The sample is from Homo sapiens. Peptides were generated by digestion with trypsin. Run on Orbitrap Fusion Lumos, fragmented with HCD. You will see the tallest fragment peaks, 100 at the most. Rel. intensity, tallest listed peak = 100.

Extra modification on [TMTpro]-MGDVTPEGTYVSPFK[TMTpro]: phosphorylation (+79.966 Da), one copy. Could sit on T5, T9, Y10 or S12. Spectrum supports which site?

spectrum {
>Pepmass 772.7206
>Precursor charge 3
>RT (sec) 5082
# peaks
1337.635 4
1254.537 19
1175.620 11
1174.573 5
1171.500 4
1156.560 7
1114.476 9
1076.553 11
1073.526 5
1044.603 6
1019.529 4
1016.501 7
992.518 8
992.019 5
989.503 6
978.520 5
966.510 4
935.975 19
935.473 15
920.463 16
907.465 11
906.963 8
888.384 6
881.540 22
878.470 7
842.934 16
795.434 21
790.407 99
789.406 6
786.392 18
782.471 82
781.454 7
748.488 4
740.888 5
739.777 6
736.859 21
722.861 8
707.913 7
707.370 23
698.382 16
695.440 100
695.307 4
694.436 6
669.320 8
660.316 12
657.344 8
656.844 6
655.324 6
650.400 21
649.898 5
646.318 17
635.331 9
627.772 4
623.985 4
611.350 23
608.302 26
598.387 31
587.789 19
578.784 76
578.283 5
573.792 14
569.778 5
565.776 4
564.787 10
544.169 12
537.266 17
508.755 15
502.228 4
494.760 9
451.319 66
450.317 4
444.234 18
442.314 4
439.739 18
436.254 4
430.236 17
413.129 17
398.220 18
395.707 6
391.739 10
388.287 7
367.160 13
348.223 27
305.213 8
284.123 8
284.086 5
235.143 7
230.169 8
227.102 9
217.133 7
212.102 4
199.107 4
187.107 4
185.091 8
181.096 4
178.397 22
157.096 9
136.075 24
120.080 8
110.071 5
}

The assignment to T5 agrees with b5 at 888.384, b7 at 1114.476 and b8 at 1171.500, while the assignment to T9 does not. What is seen for b5 at 888.384, y6 at 1044.603 and b7 at 1114.476 fits T5 and does not fit Y10. A fit to y4 2+ at 391.739, y4 at 782.471 and y5 at 881.540 is obtained with T5 and not with S12. Assigned site T5: [TMTpro]-MGDVT[Phospho]PEGTYVSPFK[TMTpro].

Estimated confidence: 99%
Matched peaks:
ion	m/z
F immonium	120.080
Y immonium	136.075
int(SP-CO)	157.096
int(SP)	185.091
int(VS)	187.107
int(PE-CO)	199.107
int(PE)	227.102
int(PEG)	284.123
tag ion	305.213
y3 2+	348.223
y4 2+	391.739
b1	436.254
y1	451.319
y2	598.387
b3	608.302
y3	695.440
b4	707.370
y4	782.471
b5-H3PO4	790.407
y5	881.540
b5	888.384
b7-H3PO4	1016.501
y6	1044.603
b8-H3PO4	1073.526
b7	1114.476
b8	1171.500
b9-H3PO4	1174.573
b9-H2O	1254.537
b10-H3PO4	1337.635